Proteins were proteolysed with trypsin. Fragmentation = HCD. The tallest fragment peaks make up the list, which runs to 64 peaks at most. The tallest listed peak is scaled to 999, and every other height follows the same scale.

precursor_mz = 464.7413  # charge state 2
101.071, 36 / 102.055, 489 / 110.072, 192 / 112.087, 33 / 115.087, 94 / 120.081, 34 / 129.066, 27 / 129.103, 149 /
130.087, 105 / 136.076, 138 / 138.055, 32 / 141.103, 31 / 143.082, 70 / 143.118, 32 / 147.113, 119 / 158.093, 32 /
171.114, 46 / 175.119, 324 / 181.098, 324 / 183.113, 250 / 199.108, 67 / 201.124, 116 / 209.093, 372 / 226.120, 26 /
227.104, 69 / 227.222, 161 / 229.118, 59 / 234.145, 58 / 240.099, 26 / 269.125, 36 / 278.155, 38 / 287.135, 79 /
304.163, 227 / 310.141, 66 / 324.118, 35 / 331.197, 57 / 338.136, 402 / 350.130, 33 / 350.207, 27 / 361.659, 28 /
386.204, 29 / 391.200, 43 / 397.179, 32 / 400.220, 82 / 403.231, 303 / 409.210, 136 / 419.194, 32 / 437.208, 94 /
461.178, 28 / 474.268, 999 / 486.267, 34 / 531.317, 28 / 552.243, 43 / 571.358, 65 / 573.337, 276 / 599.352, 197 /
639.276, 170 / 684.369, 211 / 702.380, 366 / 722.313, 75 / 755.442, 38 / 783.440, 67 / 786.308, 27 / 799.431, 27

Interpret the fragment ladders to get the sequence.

For precursor m/z 464.7413 and charge 2+: neutral mass 927.468 Da.

In the y series, reading runs from the C-terminus and begins at water plus a proton (19.018):
y1 175.119: +156.101 = R
y2 304.163: +129.044 = E
y3 403.231: +99.068 = V
y4 474.268: +71.037 = A
y5 573.337: +99.069 = V
y6 702.380: +129.043 = E
y7 799.431: +97.051 = P
Delta (MH+ - last y): 129.04 = E

Peptide matched to the spectrum: EPEVAVER, computed mass 927.466 Da.

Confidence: confident, 99%
Ion assignments: 102.055 -> a1, 112.087 -> imm. R-NH3, 143.118 -> internal VA-CO, 158.093 -> y1-NH3, 171.114 -> internal VA, 175.119 -> y1, 199.108 -> a2, 201.124 -> internal EV-CO, 209.093 -> b2-H2O, 227.104 -> b2, 229.118 -> internal EV, 287.135 -> y2-NH3, 304.163 -> y2, 338.136 -> b3-H2O, 386.204 -> y3-NH3, 400.220 -> y7++, 403.231 -> y3, 437.208 -> b4-H2O, 474.268 -> y4, 573.337 -> y5, 684.369 -> y6-H2O, 702.380 -> y6, 799.431 -> y7